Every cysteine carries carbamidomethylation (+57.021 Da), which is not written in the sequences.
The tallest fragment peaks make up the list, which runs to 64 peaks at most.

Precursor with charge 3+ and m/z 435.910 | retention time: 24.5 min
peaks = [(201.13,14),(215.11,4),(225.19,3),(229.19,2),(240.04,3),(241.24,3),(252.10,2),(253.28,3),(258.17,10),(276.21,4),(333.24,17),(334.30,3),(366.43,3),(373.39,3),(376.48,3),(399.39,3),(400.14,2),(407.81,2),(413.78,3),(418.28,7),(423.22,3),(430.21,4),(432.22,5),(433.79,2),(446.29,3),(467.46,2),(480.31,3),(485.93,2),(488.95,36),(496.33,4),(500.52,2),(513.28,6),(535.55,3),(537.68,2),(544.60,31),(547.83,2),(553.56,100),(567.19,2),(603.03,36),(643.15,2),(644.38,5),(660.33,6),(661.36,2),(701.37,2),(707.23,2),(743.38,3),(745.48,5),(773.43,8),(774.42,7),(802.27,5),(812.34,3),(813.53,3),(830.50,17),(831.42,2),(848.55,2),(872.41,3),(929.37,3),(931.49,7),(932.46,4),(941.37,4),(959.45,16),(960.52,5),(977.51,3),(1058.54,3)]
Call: TVEIRNFLGEK, 0.99
Elemental formula: C58H96N16O18; Bond coverage: 6 of 10; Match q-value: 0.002; Taxon: Caenorhabditis elegans; Neutral mass: 1304.708 Da; Residues whose order the peaks leave open: I4-F7, E10-K11
Marked peaks: 276.21 y2 +EK; 333.24 y3 +G; 446.29 y4 +L; 488.95 y8++; 553.56 y9++ +E; 603.03 y10++ +V; 201.13 b2 +TV; 258.17 y2-H2O; 959.45 y8-NH3; 544.60 y9-H2O++; 960.52 y8-NH3 isotope

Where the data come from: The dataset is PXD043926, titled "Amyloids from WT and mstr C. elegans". This one is from Caenorhabditis elegans. Sample conditions: strain: N2; genotype: wild type; material: whole worms; time: young adult; extract: amyloid enrichment (water-recovered, NaCl-precipitated insoluble fraction). Protein cleavage by trypsin. The mass spectrometer used was Orbitrap Fusion Lumos, with HCD as the fragmentation method. The fragment scans are low resolution (about ±0.5 m/z).